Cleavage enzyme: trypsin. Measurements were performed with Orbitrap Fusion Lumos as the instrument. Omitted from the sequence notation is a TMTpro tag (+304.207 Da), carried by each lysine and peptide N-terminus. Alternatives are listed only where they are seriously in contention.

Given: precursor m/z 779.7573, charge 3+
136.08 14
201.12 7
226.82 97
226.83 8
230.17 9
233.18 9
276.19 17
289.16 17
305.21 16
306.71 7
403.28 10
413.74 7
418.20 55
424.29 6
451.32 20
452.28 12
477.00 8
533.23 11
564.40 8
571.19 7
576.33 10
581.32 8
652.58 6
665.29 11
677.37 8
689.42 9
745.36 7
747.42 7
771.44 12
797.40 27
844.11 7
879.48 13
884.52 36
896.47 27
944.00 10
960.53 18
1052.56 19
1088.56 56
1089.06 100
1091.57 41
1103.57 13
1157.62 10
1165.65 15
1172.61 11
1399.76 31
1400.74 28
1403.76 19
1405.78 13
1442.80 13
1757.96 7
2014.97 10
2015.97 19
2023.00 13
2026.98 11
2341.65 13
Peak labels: 136.08 [imm(Y)]; 289.16 [y3]; 305.21 [whole tag]; 418.20 [y4]; 424.29 [a1]; 452.28 [b1]; 533.23 [y5]; 581.32 [b2]; 677.37 [internal-KDE]; 797.40 [b4]; 896.47 [b5]; 960.53 [b11++]; 1052.56 [y7]; 1165.65 [y8]; 1172.61 [b7]
Likeliest peptide: FESEVYILSKDEGGR
Probability correct: 99%
PTMs: only the fixed ones | Monoisotopic mass: 2336.2509 Da | Intensity explained: 26% | Bond coverage: 9 of 14 | Precursor neutral mass: 2336.250 Da | Order taken from the database: S3-E4, Y6-I7, S9-K10, G13-R15